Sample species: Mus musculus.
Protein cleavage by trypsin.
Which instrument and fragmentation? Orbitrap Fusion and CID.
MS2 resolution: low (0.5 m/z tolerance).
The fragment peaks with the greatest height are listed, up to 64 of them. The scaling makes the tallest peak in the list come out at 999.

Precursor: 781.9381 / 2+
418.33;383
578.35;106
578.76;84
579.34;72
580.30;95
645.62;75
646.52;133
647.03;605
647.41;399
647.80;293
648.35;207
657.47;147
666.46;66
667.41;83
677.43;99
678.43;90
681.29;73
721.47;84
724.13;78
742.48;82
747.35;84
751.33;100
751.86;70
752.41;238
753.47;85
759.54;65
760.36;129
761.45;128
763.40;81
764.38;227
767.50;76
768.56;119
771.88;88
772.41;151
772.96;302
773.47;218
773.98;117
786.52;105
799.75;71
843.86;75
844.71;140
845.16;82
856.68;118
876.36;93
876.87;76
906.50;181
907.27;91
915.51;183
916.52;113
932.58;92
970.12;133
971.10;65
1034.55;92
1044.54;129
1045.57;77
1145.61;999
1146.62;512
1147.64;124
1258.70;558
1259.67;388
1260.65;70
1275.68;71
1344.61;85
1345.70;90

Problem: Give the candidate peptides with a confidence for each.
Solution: [iTRAQ8plex]-ITEEEQLQLR
Match probability: 99%

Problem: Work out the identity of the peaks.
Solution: 418.33 (b1), 657.47 (y5), 759.54 (b4-H2O), 772.96 (precursor-H2O++), 786.52 (y6), 906.50 (b5), 915.51 (y7), 916.52 (y7 isotope), 1034.55 (b6), 1044.54 (y8), 1045.57 (y8 isotope), 1145.61 (y9), 1146.62 (y9 isotope), 1258.70 (b8-NH3), 1259.67 (b8-NH3 isotope), 1275.68 (b8)

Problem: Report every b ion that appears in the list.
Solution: b1, b5, b6 and b8.

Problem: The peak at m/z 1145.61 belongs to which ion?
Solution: The peak at m/z 1145.61 belongs to y9, i.e. the last 9 residues (TEEEQLQLR), charge 1+.